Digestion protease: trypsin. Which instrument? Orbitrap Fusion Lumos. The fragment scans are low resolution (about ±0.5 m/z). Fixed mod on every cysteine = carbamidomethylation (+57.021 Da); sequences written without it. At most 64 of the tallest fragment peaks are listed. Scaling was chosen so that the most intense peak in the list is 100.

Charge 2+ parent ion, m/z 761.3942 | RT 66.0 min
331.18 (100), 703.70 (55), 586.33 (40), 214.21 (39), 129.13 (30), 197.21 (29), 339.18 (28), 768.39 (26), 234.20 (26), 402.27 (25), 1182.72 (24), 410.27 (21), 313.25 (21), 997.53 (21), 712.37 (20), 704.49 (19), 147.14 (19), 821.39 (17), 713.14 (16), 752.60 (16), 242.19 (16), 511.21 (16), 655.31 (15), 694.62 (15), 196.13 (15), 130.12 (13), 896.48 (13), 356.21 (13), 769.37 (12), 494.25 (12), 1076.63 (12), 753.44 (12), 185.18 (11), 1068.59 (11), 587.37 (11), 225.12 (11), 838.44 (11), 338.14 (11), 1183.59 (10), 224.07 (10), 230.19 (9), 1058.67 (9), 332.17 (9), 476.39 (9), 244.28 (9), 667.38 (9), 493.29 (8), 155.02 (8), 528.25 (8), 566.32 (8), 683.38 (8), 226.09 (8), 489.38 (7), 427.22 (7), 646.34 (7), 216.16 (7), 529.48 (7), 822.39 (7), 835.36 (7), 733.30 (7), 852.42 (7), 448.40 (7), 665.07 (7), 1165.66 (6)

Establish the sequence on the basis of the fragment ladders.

At charge 2+, a precursor m/z of 761.3942 gives a neutral mass of 1520.774 Da.

y series, C-terminal residue first, counted from water plus a proton (19.018):
y1 147.14: +128.12 = K/Q
y2 234.20: +87.06 = S
y3 331.18: +96.98 = P
y4 402.27: +71.09 = A
y5 489.38: +87.11 = S
y6 586.33: +96.95 = P
Beyond the last y ion, up to the whole peptide (MH+): 935.45 = an unresolved gap

With a proton (1.007) as the starting point, the b ladder from the N-terminus reads:
b2 242.19: +241.18 = a mass that would fit K/Q + L/I
b3 356.21: +114.02 = N
b4 427.22: +71.01 = A
b5 528.25: +101.03 = T

From b 528.25, y 586.33 and the neutral mass: 408.21 = an unresolved gap

Reading, N- to C-terminus: <241.18>NAT<408.21>PSAPS(K/Q) (unresolved stretches are given as masses).

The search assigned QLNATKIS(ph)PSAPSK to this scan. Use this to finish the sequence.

241.18: QL, 241.143 by calculation
408.21: KIS(ph), 408.177 by calculation
Peptide mass: 1520.760 Da (calculated).

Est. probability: 99%
Annotation:
129.13: y1-H2O
147.14: y1
214.21: a2
216.16: y2-H2O
224.07: b2-H2O
225.12: b2-NH3
234.20: y2
242.19: b2
313.25: y3-H2O
331.18: y3
338.14: b3-H2O
339.18: b3-NH3
356.21: b3
402.27: y4
410.27: b4-NH3
427.22: b4
489.38: y5
511.21: b5-NH3
528.25: b5
586.33: y6
587.37: y6 13C
655.31: y7-H3PO4
712.37: precursor-H3PO4++
752.60: precursor-H2O++
768.39: y8-H3PO4
769.37: y8-H3PO4 13C
838.44: b8-H3PO4
896.48: y9-H3PO4
997.53: y10-H3PO4
1068.59: y11-H3PO4
1182.72: y12-H3PO4
1183.59: y12-H3PO4 13C